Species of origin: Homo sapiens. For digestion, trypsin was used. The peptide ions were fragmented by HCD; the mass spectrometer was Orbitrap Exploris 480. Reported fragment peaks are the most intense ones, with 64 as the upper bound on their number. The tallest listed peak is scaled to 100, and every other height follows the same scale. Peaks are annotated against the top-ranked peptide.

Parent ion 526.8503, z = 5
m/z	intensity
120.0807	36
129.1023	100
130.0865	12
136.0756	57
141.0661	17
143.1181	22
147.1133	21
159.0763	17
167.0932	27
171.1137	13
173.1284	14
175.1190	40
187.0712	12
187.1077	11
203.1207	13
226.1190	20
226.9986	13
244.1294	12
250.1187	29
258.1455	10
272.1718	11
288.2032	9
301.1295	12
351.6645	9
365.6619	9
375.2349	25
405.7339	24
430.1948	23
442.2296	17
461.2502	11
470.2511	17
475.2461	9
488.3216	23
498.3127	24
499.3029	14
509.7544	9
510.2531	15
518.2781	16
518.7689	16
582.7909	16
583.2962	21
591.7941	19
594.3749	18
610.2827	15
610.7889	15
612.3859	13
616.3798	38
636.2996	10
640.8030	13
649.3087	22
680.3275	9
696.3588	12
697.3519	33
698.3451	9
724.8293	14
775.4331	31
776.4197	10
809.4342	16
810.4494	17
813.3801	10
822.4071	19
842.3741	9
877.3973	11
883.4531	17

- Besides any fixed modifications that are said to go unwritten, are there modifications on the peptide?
  Yes, report carbamidomethylation on H16.

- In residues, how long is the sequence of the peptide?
  It contains 21 residues.

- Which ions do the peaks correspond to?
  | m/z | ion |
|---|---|
| 175.1190 | y1 |
| 288.2032 | y2 |
| 375.2349 | y3 |
| 488.3216 | y4 |
| 616.3798 | y5 |
| 810.4494 | y6 |
| 405.7339 | y6^2 |
| 470.2511 | y7^2 |
| 591.7941 | y9^2 |
| 649.3087 | y10^2 |
| 813.3801 | y13^2 |
| 187.0712 | b2 |
| 430.1948 | b4 |
| 365.6619 | b6^2 |
| 877.3973 | b7 |
| 610.2827 | b10^2 |
| 724.8293 | b12^2 |
| 461.2502 | y7-H2O^2 |
| 518.2781 | y8-H2O^2 |
| 518.7689 | y8-NH3^2 |
| 582.7909 | y9-H2O^2 |
| 640.8030 | y10-NH3^2 |
| 159.0763 | a2 |
| 244.1294 | int DK |
| 301.1295 | int YH |
| 120.0807 | F immonium |
| 136.0756 | Y immonium |
| 583.2962 | y9-H2O^2 isotope |
| 610.7889 | b10^2 isotope |

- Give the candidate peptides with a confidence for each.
  ADKDYHFKVDNDENEH[Carbamidomethyl]QLSLR
Confidence: very likely, 90%
Alternatives: -

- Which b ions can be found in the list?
  b2, b4, b6, b7, b10 and b12.

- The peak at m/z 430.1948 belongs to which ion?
  The annotation at m/z 430.1948 is b4, which stands for the first 4 residues (ADKD), charge 1+.

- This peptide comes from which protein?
  Nucleophosmin (NPM1, P06748), residues 25 to 45.